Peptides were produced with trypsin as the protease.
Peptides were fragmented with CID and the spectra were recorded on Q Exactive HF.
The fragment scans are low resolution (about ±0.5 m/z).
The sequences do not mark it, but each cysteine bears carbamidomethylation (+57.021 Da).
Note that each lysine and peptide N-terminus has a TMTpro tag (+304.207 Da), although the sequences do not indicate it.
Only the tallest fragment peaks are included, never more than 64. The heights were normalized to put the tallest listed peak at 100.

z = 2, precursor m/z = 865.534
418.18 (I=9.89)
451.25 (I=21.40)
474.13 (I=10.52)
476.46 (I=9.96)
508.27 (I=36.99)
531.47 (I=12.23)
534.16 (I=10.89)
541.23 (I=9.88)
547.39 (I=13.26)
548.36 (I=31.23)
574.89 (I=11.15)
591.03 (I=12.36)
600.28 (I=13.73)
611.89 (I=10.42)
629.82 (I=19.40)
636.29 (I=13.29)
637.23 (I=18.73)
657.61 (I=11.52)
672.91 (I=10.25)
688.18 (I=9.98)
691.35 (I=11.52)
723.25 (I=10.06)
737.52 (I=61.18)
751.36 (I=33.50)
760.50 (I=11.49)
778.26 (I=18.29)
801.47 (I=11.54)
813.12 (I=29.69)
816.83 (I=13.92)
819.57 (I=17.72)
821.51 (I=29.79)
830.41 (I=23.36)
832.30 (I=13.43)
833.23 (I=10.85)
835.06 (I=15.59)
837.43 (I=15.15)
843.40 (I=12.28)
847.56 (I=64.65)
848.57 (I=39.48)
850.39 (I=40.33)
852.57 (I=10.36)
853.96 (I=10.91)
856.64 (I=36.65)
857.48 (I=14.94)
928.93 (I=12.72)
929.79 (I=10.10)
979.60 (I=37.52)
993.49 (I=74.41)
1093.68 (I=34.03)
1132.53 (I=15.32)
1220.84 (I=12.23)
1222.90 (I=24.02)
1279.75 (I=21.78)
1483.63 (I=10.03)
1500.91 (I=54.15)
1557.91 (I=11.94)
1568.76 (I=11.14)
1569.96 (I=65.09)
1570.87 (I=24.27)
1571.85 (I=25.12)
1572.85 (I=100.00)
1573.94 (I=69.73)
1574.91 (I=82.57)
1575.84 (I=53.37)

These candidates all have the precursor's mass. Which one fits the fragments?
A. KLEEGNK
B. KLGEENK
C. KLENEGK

Answer: C
Series b and y, matched ions: 7 for A, 5 for B and 13 for C.

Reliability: 98%
Matched peaks: 451.25 (y1); 508.27 (y2); 547.39 (b4++); 611.89 (b5++); 637.23 (y3); 737.52 (b1); 751.36 (y4); 850.39 (b2); 856.64 (precursor-H2O++); 979.60 (b3); 993.49 (y6); 1093.68 (b4); 1279.75 (b6)